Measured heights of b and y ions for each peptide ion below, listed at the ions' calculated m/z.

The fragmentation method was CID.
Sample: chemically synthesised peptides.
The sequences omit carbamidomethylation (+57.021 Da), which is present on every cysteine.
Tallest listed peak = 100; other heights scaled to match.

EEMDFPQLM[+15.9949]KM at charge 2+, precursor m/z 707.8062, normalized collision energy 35
259.092  3 <b2>
278.153  12 <y2>
382.196  1 <y6++>
390.133  2 <b3>
425.189  14 <y3>
455.730  4 <y7++>
505.160  4 <b4>
513.243  1 <y8++>
538.273  18 <y4>
578.764  12 <y9++>
633.281  1 <b10++>
643.285  2 <y10++>
652.228  15 <b5>
666.331  12 <y5>
749.281  1 <b6>
763.384  100 <y6>
877.340  5 <b7>
910.453  19 <y7>
990.424  5 <b8>
1025.479  11 <y8>
1137.459  9 <b9>
1156.520  8 <y9>
1265.554  1 <b10>
1285.562  1 <y10>

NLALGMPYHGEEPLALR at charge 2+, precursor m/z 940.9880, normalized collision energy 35
288.203  2 <y2>
299.171  4 <b3>
359.240  3 <y3>
412.255  2 <b4>
469.277  5 <b5>
472.324  1 <y4>
499.250  4 <b9++>
511.275  6 <y9++>
527.761  2 <b10++>
569.377  18 <y5>
592.282  2 <b11++>
600.317  6 <b6>
641.333  15 <y11++>
698.420  11 <y6>
705.330  3 <b13++>
706.853  8 <y12++>
735.364  10 <y13++>
761.872  1 <b14++>
791.906  11 <y14++>
797.390  6 <b15++>
827.424  22 <y15++>
827.462  22 <y7>
853.932  3 <b16++>
860.433  5 <b8>
884.484  42 <y8>
997.492  8 <b9>
1021.543  14 <y9>
1054.514  2 <b10>
1183.556  6 <b11>
1184.606  8 <y10>
1281.659  100 <y11>
1312.599  14 <b12>
1412.699  5 <y12>
1469.721  24 <y13>
1582.805  3 <y14>
1706.857  4 <b16>

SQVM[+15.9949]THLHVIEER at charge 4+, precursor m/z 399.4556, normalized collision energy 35
175.119  5 <y1>
216.098  100 <b2>
217.106  9 <y3++>
261.477  1 <y6+++>
273.648  17 <y4++>
299.171  3 <y7+++>
304.162  24 <y2>
315.166  8 <b3>
317.489  2 <b8+++>
323.182  23 <y5++>
344.858  9 <y8+++>
350.511  11 <b9+++>
350.658  11 <b6++>
388.206  21 <b10+++>
407.200  1 <b7++>
431.220  4 <b11+++>
433.204  94 <y3>
448.253  20 <y7++>
474.234  13 <b12+++>
475.729  38 <b8++>
503.261  35 <y12+++>
516.783  34 <y8++>
525.263  48 <b9++>
546.288  40 <y4>
563.249  1 <b5>
567.307  49 <y9++>
581.805  1 <b10++>
640.824  18 <y10++>
645.357  9 <y5>
646.327  5 <b11++>
690.359  1 <y11++>
700.308  1 <b6>
754.388  1 <y12++>
782.416  1 <y6>
813.392  1 <b7>
895.500  1 <y7>
950.451  1 <b8>

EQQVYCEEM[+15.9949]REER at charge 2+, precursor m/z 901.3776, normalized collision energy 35
258.108  2 <b2>
304.162  43 <y2>
386.167  5 <b3>
433.195  10 <y6++>
433.204  10 <y3>
485.235  5 <b4>
589.305  6 <y4>
648.299  6 <b5>
659.264  4 <y9++>
685.279  2 <b10++>
708.798  9 <y10++>
736.341  21 <y5>
772.827  8 <y11++>
808.329  6 <b6>
836.856  100 <y12++>
865.383  21 <y6>
937.372  6 <b7>
994.426  5 <y7>
1066.415  8 <b8>
1154.457  3 <y8>
1213.450  1 <b9>
1317.520  2 <y9>
1369.551  4 <b10>
1416.588  8 <y10>
1498.594  53 <b11>
1544.647  1 <y11>
1627.636  24 <b12>
1672.705  1 <y12>

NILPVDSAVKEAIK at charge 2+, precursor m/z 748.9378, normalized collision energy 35
228.134  4 <b2>
260.197  3 <y2>
331.234  2 <y3>
341.218  11 <b3>
423.258  2 <y8++>
438.271  2 <b4>
460.277  8 <y4>
480.772  3 <y9++>
519.303  5 <b10++>
530.306  5 <y10++>
537.340  5 <b5>
578.832  44 <y11++>
588.372  6 <y5>
619.343  4 <b12++>
635.374  38 <y12++>
652.366  3 <b6>
687.440  8 <y6>
739.398  100 <b7>
758.477  2 <y7>
810.436  4 <b8>
845.509  9 <y8>
909.504  1 <b9>
960.536  5 <y9>
1037.599  3 <b10>
1059.604  3 <y10>
1156.657  61 <y11>
1166.642  2 <b11>
1237.679  4 <b12>
1269.741  6 <y12>
1350.763  7 <b13>